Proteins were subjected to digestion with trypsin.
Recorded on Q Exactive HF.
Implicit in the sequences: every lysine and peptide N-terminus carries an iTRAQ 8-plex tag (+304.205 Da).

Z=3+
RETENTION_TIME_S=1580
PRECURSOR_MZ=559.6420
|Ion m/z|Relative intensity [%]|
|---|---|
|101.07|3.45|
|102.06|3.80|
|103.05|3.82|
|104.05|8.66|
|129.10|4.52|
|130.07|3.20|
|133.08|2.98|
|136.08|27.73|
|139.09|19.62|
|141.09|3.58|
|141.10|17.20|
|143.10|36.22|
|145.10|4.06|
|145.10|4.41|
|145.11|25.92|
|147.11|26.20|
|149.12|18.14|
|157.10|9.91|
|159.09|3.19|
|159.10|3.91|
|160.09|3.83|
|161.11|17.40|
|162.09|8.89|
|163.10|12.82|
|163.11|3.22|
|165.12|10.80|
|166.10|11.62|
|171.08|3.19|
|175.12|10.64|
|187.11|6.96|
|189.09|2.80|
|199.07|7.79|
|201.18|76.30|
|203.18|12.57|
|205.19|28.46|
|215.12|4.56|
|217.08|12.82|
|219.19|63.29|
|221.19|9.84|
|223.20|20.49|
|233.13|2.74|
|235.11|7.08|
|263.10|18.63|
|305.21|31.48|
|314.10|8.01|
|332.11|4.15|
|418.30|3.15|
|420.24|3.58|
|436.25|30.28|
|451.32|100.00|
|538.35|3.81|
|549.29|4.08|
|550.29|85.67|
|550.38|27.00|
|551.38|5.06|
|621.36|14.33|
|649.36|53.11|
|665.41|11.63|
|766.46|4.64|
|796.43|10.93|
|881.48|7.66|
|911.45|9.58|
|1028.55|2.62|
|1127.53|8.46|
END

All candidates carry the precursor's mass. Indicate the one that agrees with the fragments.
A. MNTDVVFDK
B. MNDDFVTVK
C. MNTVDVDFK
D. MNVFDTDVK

Candidate D: MNVFDTDVK.

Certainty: 99%
Ions assigned: 451.32 [y_1] | 550.38 [y_2] | 665.41 [y_3] | 766.46 [y_4] | 881.48 [y_5] | 1028.55 [y_6] | 436.25 [b_1] | 550.29 [b_2] | 649.36 [b_3] | 796.43 [b_4] | 911.45 [b_5] | 1127.53 [b_7] | 621.36 [a_3] | 314.10 [DTD-H2O internal] | 332.11 [DTD internal] | 104.05 [M immonium] | 305.21 [tag ion]